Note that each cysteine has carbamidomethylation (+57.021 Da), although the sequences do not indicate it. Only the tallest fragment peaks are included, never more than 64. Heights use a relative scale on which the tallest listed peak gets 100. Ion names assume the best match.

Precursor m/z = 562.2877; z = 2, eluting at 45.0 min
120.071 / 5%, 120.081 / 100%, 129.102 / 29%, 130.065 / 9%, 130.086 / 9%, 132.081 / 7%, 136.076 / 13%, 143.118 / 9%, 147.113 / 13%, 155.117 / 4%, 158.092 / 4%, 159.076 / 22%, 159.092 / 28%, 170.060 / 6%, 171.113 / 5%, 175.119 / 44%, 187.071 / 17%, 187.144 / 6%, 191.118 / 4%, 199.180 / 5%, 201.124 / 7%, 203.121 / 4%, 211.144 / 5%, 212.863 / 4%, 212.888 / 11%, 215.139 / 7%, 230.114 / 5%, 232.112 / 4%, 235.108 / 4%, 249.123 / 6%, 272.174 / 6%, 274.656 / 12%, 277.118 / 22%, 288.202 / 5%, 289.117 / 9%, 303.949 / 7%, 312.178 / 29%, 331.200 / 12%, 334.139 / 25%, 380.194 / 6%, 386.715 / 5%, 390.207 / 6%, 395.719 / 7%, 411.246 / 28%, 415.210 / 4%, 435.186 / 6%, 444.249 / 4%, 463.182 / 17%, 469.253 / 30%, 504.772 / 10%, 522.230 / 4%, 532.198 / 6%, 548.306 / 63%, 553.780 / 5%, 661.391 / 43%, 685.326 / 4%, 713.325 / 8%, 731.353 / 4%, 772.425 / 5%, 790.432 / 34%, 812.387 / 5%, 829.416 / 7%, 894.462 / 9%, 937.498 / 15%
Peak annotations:
120.081,imm. F
158.092,y1-NH3
159.076,a2
175.119,y1
187.071,b2
249.123,FE-CO internal
274.656,y4^2+
277.118,FE internal
312.178,y2
331.200,y5^2+
334.139,b3
380.194,EIH internal
386.715,y6-H2O^2+
395.719,y6^2+
411.246,y3
435.186,a4
463.182,b4
469.253,y7^2+
504.772,y8^2+
548.306,y4
661.391,y5
685.326,a6
713.325,b6
772.425,y6-H2O
790.432,y6
812.387,b7
937.498,y7
Best hit: DAFEIHVHR - very high
Mods: none
Formula: C50H74N16O14
Theoretical neutral mass: 1122.5570 Da
Mass error: +3.4 ppm
Explained intensity: 67%
Backbone bonds with an ion: 8 of 8
Observed mass: 1122.561 Da
Peptide ends: one end was not made by the enzyme
Residues whose order the peaks leave open: none

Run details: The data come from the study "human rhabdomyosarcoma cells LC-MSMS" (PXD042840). This one is from Homo sapiens. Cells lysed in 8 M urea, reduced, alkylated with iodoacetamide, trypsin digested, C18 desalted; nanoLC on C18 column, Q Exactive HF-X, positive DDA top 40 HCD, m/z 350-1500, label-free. Sample details: run type: blank. Enzyme used for proteolysis: trypsin. Peptides were fragmented with HCD.